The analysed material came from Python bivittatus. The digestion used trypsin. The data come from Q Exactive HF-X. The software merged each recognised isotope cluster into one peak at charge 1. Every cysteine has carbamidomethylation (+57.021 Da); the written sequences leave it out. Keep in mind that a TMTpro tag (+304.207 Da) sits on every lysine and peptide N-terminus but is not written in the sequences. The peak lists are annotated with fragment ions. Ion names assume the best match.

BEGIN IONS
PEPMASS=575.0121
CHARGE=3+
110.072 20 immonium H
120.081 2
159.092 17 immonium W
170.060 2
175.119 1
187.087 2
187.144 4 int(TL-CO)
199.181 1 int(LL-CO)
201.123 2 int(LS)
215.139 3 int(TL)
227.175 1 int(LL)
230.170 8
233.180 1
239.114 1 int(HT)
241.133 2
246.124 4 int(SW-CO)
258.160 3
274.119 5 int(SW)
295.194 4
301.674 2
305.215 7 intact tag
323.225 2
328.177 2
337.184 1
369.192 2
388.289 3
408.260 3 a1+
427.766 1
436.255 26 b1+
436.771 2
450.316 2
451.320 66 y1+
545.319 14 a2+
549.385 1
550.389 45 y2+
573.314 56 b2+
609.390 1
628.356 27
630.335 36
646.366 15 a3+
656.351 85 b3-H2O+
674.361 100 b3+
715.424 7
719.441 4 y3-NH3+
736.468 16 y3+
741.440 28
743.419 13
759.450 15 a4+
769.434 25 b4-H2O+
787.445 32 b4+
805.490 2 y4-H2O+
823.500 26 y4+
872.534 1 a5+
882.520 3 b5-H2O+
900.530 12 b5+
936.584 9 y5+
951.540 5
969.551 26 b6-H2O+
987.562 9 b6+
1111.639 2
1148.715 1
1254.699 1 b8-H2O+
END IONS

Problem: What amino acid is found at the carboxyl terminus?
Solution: It is lysine (K).

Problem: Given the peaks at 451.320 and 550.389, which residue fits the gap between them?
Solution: The spacing comes out at 99.069. That corresponds to valine (V), residue mass 99.068.

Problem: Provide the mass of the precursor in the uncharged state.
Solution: 1722.014 Da. Working: subtract the proton mass 1.00728 from the m/z, then multiply by 3.

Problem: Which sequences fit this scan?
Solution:
1. MHTLLSWVK, 99%

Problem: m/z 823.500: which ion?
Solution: The peak at m/z 823.500 is y4+: the last 4 residues (SWVK), charge 1+.